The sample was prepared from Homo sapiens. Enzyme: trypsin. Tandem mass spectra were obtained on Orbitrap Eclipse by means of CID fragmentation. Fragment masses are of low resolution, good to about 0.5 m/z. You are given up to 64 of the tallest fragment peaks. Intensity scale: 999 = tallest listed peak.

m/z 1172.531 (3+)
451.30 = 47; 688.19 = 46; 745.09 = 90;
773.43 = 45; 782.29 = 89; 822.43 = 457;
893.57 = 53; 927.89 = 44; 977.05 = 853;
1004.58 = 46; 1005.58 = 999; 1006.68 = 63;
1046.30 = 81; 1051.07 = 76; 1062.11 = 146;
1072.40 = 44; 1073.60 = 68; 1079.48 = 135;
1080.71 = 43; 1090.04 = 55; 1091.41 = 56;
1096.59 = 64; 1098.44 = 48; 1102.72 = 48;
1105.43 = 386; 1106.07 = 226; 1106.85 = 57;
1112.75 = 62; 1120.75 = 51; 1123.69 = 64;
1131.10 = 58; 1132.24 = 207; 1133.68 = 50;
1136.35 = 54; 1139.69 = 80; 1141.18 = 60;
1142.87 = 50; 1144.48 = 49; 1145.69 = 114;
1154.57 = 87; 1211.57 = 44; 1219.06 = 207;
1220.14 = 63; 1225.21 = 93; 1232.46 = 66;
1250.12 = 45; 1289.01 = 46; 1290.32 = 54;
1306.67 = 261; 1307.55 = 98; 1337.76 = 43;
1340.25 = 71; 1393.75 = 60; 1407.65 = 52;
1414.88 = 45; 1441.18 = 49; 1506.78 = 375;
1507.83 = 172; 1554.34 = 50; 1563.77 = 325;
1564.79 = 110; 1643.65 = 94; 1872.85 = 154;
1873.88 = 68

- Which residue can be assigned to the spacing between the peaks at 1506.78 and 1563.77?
  Gap of 56.99 observed, consistent with residue mass 57.02 for glycine (G).

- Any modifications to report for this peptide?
  Yes, a TMTpro tag on the N-terminus and carbamidomethylation on C20.

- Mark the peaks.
  782.29 (y6), 1046.30 (y8), 1232.46 (y10), 1643.65 (y14), 822.43 (y14^2), 977.05 (y17^2), 1005.58 (y18^2), 1062.11 (y19^2), 1105.43 (y20^2), 1219.06 (y23^2), 1441.18 (y27^2), 1079.48 (b7), 1306.67 (b10), 1393.75 (b11), 1506.78 (b12), 1563.77 (b13), 1872.85 (b16), 1096.59 (y20-H2O^2), 927.89 (b16-H2O^2), 1133.68 (b20-H2O^2), 1554.34 (b27-H2O^2), 745.09 (y12^2 or b12-H2O^2), 1307.55 (b10 13C), 1507.83 (b12 13C), 1564.79 (b13 13C), 1873.88 (b16 13C)

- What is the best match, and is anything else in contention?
  (+304.21)-GWSGNSWGGISLGPPDPGPC(+57.02)GETYEDFDTR (firm, 99%)

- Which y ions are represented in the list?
  y6, y8, y10, y14, y17, y18, y19, y20, y23 and y27.

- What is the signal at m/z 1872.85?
  Ion b16 is the peak at m/z 1872.85: the first 16 residues (GWSGNSWGGISLGPPD), charge 1+.

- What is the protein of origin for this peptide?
  Small ribosomal subunit protein uS5m (MRPS5, P82675), residues 192 to 221.